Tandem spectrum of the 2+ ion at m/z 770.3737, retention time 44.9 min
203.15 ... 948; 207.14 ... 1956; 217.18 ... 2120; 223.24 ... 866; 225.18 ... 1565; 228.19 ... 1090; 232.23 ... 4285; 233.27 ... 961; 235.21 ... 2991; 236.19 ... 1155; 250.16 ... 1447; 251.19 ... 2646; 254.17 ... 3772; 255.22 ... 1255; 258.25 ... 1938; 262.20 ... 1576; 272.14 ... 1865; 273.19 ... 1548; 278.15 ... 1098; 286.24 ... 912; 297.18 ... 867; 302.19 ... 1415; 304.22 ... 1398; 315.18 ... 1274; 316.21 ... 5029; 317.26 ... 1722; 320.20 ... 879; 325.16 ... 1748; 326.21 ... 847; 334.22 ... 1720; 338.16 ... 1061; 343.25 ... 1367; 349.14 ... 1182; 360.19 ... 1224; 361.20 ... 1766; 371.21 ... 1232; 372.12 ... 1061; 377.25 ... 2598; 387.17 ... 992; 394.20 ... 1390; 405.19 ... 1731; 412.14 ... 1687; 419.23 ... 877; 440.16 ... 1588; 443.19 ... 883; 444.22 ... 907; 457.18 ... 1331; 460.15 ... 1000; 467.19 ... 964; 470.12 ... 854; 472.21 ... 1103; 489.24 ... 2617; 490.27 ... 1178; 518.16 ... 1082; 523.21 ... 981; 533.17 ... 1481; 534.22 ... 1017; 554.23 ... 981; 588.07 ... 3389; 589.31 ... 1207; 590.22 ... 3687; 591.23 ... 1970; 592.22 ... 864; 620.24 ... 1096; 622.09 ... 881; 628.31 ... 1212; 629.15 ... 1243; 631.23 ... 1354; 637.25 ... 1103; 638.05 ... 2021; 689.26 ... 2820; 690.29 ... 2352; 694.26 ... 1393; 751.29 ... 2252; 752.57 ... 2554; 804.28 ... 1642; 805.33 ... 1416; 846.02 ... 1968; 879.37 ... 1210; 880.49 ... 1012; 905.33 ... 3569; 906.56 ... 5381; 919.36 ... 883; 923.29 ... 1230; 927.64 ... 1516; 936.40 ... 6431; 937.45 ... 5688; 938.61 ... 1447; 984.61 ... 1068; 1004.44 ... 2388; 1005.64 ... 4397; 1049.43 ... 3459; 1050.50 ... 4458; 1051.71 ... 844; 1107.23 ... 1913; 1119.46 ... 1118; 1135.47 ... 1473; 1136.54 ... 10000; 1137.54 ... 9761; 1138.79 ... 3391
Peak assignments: 207.14 [a(2)]; 235.21 [b(2)]; 262.20 [y(2)]; 316.21 [b(3)-H2O]; 334.22 [b(3)]; 377.25 [y(3) or a(4)]; 387.17 [b(4)-H2O]; 405.19 [b(4)]; 518.16 [b(5)-H2O]; 533.17 [y(5)]; 590.22 [y(6)]; 689.26 [y(7)]; 804.28 [y(8)]; 905.33 [y(9)]; 1004.44 [y(10)]; 1135.47 [y(11)]
Rank 1: FSVAMVTDVGGVDDK
Match confidence: 99%
Chemical formula: C66H106N16O24S | Theoretical neutral mass: 1538.7287 Da | Error: +2.7 ppm | Matched intensity: 19% | Bond coverage: 10 of 14 | Protein: ABC transporter guanosine-binding protein NupN (nupN, O05252) | Position in protein: 39-53 | Taxon: Bacillus subtilis

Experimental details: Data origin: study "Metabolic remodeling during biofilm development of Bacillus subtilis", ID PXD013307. Origin (species): Bacillus subtilis subsp. subtilis NCIB 3610 = ATCC 6051 = DSM 10. Recorded for this sample: strain: NCIB 3610; material: pellicle biofilm cells; time: 32 h. The digestion used trypsin. Fragmentation was done with HCD. Fragments were measured at unit resolution, so match them within 0.5 m/z.